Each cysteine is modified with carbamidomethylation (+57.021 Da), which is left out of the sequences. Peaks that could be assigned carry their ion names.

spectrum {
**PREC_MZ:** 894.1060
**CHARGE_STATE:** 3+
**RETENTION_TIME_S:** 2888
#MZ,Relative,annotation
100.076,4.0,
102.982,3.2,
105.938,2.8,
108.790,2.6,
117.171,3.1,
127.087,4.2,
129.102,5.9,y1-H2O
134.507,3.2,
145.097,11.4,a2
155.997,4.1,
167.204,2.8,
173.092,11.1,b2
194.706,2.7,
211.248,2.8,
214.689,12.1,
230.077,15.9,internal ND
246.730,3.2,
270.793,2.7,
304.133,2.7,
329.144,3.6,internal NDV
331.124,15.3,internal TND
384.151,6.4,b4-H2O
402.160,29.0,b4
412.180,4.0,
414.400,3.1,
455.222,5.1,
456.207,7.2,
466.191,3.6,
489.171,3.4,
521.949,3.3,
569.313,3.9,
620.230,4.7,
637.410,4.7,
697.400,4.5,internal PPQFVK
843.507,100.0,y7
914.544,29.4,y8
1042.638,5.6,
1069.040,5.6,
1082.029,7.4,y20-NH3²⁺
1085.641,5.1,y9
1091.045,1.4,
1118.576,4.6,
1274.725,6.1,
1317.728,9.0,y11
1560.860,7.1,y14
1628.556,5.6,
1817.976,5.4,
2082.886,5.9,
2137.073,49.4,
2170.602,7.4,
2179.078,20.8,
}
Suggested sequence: ATNDVGSDTCVGSVTMK(carb)APPQFVKK - very low

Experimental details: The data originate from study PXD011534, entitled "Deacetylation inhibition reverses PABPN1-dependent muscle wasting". Derived from Mus musculus. Sample details: genotype: PABPN1 knockdown (shRNA); extract: acetyl-lysine peptide enrichment. Peptides were produced with trypsin as the protease. MS instrument: Q Exactive.